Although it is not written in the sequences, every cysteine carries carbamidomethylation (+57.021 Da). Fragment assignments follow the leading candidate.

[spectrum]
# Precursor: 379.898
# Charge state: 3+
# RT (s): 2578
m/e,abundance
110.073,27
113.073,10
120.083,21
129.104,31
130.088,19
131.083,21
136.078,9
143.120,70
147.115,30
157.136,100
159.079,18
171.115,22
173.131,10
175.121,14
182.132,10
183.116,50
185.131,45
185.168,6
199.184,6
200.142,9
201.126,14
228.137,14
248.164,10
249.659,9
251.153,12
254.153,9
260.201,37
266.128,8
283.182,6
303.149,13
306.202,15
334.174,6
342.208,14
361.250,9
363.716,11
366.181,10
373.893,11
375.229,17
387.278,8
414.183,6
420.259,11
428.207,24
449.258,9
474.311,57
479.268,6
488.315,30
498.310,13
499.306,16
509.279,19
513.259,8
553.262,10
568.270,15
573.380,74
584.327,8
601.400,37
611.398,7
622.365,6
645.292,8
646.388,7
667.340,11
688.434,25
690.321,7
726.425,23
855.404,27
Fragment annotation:
| m/z | ion |
|---|---|
| 147.115 | y1+ +K |
| 248.164 | y2+ +T |
| 361.250 | y3+ +I |
| 498.310 | y4+ +H |
| 249.659 | y4++ |
| 611.398 | y5+ +L |
| 306.202 | y5++ |
| 726.425 | y6+ +D |
| 363.716 | y6++ |
| 420.259 | y7++ +L |
| 228.137 | b2+ +QV |
| 129.104 | y1-H2O+ |
| 130.088 | y1-NH3+ |
| 509.279 | b5-H2O+ |
| 622.365 | b6-H2O+ |
| 200.142 | a2+ |
| 373.893 | parent-H2O+++ |
| 110.073 | H immonium |
Sequences that fit:
1. QVALDLHITK (prob. 99%)
Modified residues: none
Theoretical neutral mass: 1136.6554 Da
Bonds covered: 8 of 9
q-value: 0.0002
Stretches of unproven order: Q1-V2

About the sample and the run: Experimental condition: material: bacterial cells; medium: meat simulation medium; time: exponential growth phase. The protein sample was treated with trypsin for digestion. Instrument: Q Exactive HF-X (fragmentation by HCD).